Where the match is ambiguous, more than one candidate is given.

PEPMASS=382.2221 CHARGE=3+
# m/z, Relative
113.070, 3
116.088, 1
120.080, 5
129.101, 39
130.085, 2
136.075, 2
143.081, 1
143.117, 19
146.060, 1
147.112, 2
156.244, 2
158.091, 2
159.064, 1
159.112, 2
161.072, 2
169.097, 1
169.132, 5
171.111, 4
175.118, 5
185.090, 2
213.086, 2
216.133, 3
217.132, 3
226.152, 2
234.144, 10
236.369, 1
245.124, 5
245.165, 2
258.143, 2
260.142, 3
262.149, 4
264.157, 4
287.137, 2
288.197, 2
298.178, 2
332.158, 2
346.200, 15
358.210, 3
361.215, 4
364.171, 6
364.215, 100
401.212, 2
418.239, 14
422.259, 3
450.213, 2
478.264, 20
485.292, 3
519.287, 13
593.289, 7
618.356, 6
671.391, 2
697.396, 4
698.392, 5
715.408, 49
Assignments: a2 143.117 | y1-NH3 158.091 | b2 171.111 | y1 175.118 | internal KP 226.152 | y2-NH3 245.124 | internal VTG 258.143 | internal MK 260.142 | y2 262.149 | b5++ 264.157 | internal PVT 298.178 | y7++ 358.210 | y3 361.215 | b7++ 364.215 | y4-NH3 401.212 | y4 418.239 | y8++ 422.259 | y5 519.287 | y6 618.356 | y7-H2O 697.396 | y7-NH3 698.392 | y7 715.408
Possible identities:
1) LGMKPVTGVSR (99%)
Mods: none
Chemical formula: C49H89N15O14S
Precursor mass error: +0.9 ppm
Explained intensity: 62%
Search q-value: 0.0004
Order not shown by the fragments: L1-G2

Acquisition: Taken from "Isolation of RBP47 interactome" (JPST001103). Source organism: Arabidopsis thaliana. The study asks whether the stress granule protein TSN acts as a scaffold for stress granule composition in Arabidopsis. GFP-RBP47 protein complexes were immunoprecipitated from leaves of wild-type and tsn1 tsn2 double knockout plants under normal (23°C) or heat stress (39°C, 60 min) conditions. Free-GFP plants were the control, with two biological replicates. Experimental condition: material: leaf; extract: anti-GFP immunoprecipitate, on-bead tryptic digest. The proteins underwent trypsin digestion. Instrument: LTQ Orbitrap.